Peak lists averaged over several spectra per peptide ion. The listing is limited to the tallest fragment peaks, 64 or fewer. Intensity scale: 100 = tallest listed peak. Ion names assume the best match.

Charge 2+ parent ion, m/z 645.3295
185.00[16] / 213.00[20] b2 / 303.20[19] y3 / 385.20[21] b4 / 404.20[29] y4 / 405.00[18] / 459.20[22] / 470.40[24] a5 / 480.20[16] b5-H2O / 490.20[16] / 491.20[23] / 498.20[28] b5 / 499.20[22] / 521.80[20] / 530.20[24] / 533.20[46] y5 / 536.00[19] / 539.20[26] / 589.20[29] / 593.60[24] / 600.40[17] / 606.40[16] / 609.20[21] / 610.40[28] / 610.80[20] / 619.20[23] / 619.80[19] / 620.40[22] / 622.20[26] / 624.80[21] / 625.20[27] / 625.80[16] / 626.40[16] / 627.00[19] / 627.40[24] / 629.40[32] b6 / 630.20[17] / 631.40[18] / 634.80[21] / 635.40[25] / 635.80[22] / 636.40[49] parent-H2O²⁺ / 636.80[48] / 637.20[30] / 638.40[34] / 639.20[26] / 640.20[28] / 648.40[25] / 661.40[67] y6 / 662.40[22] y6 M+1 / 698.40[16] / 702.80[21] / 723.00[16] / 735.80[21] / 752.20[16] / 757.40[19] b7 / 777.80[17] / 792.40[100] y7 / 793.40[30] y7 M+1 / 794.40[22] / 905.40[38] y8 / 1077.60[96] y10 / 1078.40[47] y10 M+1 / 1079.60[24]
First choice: LVGDLMQETGAR 0.99
Modified residues: none | Monoisotopic mass: 1288.6445 Da | Order not fixed by the main ion series: L1-V2, G3-D4, G10-R12

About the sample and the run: This sample is of Danio rerio origin. Fragmentation technique: CID. Low-resolution MS/MS; allow 0.5 m/z on fragment masses.